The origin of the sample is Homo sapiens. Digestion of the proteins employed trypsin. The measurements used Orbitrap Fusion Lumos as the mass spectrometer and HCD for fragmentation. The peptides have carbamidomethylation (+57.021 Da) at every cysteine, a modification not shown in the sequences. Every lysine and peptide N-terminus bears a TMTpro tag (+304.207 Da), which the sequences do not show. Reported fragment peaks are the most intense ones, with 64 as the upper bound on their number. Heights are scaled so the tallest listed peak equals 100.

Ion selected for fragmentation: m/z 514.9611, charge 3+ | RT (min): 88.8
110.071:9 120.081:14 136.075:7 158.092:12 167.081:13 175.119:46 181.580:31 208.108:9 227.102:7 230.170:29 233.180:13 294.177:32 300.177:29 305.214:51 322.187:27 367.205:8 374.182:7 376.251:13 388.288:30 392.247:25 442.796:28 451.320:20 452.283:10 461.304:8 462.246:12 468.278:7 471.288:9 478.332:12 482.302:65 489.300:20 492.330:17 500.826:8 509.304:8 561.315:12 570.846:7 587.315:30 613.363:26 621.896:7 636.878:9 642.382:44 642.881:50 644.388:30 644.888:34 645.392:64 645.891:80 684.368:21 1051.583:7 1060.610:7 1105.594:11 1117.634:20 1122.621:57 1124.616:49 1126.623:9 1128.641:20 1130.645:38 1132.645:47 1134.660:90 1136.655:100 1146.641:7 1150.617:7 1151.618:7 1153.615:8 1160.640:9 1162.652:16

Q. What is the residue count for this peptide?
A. A total of 7 residues.

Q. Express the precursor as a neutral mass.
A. Take the m/z, subtract 1.00728, multiply what remains by 3, and you get 1541.861 Da.

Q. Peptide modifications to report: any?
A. Yes. Modification(s): phosphorylation on S5.

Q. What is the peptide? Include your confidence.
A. FKVAS(ph)FR
Probability: 98%

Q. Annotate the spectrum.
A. 120.081 Imm-F, 158.092 y(1)-NH3, 175.119 y(1), 305.214 cleaved tag, 322.187 y(2), 442.796 b(2)++, 452.283 b(1), 462.246 y(4)-H3PO4, 482.302 precursor-H3PO4+++, 492.330 b(3)++, 561.315 y(5)-H3PO4